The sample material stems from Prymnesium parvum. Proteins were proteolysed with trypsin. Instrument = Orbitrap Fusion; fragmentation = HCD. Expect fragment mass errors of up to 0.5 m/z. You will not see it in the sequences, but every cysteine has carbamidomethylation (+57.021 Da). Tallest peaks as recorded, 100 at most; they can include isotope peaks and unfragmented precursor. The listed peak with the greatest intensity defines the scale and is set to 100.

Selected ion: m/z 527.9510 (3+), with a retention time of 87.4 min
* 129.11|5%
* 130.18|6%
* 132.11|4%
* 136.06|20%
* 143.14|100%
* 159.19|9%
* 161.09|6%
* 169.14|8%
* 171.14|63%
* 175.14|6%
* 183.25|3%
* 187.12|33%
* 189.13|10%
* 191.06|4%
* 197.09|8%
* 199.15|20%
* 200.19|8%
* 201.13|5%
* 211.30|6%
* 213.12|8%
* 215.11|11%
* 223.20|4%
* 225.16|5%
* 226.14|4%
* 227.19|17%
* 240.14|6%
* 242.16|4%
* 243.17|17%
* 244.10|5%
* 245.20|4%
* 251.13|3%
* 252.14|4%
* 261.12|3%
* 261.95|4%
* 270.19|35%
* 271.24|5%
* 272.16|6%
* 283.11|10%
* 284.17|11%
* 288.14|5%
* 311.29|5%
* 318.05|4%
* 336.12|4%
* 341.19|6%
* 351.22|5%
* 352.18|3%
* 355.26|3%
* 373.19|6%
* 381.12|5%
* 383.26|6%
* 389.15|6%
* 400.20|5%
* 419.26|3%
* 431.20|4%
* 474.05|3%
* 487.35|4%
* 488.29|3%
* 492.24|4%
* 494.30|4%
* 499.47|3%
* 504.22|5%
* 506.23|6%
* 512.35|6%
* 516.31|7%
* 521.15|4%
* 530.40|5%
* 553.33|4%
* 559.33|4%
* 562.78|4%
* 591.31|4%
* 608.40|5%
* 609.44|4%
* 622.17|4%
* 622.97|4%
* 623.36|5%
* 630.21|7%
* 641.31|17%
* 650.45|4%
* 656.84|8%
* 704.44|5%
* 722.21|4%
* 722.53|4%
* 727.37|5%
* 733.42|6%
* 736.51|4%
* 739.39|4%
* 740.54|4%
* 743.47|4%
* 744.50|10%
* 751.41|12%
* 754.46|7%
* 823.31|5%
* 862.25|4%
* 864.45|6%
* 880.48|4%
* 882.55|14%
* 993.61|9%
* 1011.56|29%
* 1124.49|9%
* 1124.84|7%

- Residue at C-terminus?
  It is leucine or isoleucine (L/I).

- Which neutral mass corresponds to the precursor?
  1580.831 Da, found by subtracting 1.00728 from the m/z and multiplying the difference by 3.

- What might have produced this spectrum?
  AVVSTIEGALHDKEL 99%

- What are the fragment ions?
  132.11 y1 | 143.14 a2 | 171.14 b2 | 242.16 a3 | 243.17 y2-H2O | 252.14 b3-H2O | 261.12 y2 | 270.19 b3 | 506.23 y9(2+) | 553.33 b6-H2O | 562.78 y10(2+) | 623.36 y5-H2O | 641.31 y5 | 656.84 y12(2+) | 754.46 y6 | 882.55 y8 | 1011.56 y9 | 1124.49 y10